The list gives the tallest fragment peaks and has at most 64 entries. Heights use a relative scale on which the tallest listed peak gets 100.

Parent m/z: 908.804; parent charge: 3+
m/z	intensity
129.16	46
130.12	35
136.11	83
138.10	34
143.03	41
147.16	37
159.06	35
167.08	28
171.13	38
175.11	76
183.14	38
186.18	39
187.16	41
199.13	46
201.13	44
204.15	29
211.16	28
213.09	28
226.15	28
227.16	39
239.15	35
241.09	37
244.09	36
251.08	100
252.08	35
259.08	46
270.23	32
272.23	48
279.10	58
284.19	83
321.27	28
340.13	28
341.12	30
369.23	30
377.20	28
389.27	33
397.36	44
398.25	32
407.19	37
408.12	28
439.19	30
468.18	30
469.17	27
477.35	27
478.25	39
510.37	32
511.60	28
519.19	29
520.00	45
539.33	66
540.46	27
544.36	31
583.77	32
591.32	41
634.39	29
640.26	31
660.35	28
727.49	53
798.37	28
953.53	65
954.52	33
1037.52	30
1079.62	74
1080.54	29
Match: GILILPAHTALSVSSSGS[+79.9663]PESTPLGPR
Probability correct: 0.45
Alternative assignments: GILILPAHT[+79.9663]ALSVSSSGSPESTPLGPR 0.35; GILILPAHTALS[+79.9663]VSSSGSPESTPLGPR 0.10
Protein match: Telomerase-binding protein EST1A (Smg6, P61406)
Position in protein: 406-432
Species: Mus musculus
Ion assignments for the first candidate:
129.16	46	?
130.12	35	?
136.11	83	?
138.10	34	?
143.03	41	?
147.16	37	?
159.06	35	?
167.08	28	?
171.13	38	b2
175.11	76	y1
183.14	38	?
186.18	39	?
187.16	41	?
199.13	46	?
201.13	44	?
204.15	29	?
211.16	28	?
213.09	28	?
226.15	28	?
227.16	39	?
239.15	35	?
241.09	37	?
244.09	36	?
251.08	100	?
252.08	35	?
259.08	46	?
270.23	32	?
272.23	48	y2
279.10	58	?
284.19	83	b3
321.27	28	?
340.13	28	?
341.12	30	?
369.23	30	a4
377.20	28	?
389.27	33	?
397.36	44	b4
398.25	32	?
407.19	37	?
408.12	28	?
439.19	30	?
468.18	30	?
469.17	27	?
477.35	27	y9++
478.25	39	?
510.37	32	b5
511.60	28	?
519.19	29	?
520.00	45	?
539.33	66	y5
540.46	27	y5 M+1
544.36	31	?
583.77	32	?
591.32	41	?
634.39	29	?
640.26	31	y6
660.35	28	?
727.49	53	y7
798.37	28	?
953.53	65	y9
954.52	33	y9 M+1
1037.52	30	?
1079.62	74	?
1080.54	29	?

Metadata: The sample originates from Mus musculus. Measured on Orbitrap Fusion Lumos. Fragment m/z values are accurate only to about 0.5.